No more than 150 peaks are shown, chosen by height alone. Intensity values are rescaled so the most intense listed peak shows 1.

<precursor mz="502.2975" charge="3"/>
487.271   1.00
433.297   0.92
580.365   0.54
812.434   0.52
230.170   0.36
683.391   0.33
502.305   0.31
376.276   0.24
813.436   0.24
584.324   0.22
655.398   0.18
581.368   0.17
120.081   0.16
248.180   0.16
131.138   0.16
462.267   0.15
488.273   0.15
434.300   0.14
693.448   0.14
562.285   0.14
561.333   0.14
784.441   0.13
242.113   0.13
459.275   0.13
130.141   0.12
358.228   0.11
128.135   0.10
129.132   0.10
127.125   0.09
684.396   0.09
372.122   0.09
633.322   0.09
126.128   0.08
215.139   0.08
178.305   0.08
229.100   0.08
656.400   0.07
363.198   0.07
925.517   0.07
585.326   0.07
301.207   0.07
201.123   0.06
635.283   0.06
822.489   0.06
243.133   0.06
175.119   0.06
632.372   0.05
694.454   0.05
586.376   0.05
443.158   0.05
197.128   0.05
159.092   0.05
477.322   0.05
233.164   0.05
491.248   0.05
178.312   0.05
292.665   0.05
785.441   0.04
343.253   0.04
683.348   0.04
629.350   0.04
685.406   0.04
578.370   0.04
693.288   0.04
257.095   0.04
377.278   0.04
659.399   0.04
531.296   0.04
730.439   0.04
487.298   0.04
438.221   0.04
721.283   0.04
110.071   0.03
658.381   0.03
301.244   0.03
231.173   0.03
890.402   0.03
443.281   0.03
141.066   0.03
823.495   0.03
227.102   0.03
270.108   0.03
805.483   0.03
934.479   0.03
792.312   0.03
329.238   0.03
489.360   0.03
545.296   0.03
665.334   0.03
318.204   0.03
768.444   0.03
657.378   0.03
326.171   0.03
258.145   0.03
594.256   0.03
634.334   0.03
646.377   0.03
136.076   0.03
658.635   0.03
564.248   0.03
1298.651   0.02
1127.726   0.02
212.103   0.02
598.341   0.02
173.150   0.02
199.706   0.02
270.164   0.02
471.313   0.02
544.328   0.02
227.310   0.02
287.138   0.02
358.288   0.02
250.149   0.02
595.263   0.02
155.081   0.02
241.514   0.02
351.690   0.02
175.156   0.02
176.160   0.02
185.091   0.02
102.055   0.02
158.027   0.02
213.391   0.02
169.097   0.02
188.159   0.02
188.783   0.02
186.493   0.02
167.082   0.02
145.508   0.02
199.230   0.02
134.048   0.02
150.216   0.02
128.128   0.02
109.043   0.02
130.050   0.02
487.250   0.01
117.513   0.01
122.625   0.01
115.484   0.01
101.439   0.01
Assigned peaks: 376.28: y(1) +K(+229.16), 433.30: y(2) +G, 580.37: y(3) +F, 693.45: y(4) +L, 822.49: y(5) +E, 301.21: b(1) +(+229.16)-A, 358.23: b(2) +G, 487.27: b(3) +E, 584.32: b(4) +P, 683.39: b(5) +V, 812.43: b(6) +E, 925.52: b(7) +L, 459.28: a(3), 655.40: a(5), 784.44: a(6), 197.13: internal-PV, 215.14: internal-EL-28, 227.10: internal-EP, 243.13: internal-EL, 326.17: internal-EPV, 102.06: Imm-E, 120.08: Imm-F, 230.17: whole tag, 126.13: tag reporter, 127.13: tag reporter, 128.13: tag reporter, 128.14: tag reporter, 129.13: tag reporter, 130.14: tag reporter, 131.14: tag reporter, 231.17: whole tag 13C, 377.28: y(1) 13C, 434.30: y(2) 13C, 488.27: b(3) 13C, 581.37: y(3) 13C, 585.33: b(4) 13C, 656.40: a(5) 13C, 684.40: b(5) 13C, 685.41: b(5) 13C2, 694.45: y(4) 13C, 785.44: a(6) 13C, 813.44: b(6) 13C, 823.50: y(5) 13C
Peptide matches:
- (+229.16)-AGEPVELFGK(+229.16) (99%)
Precursor error: +0.3 ppm | Matched intensity: 65% | Bond coverage: 9 of 9 | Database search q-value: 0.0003 | Protein match: Myosin light chain kinase, smooth muscle (Mylk, Q6PDN3) | Order taken from the database: none

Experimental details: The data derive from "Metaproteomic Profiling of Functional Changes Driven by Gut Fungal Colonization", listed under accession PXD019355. Taxon: Mus musculus. Experimental condition: material: jejunal tissue. Proteolytic enzyme: trypsin. MS/MS on Orbitrap Fusion Lumos, fragmentation by HCD.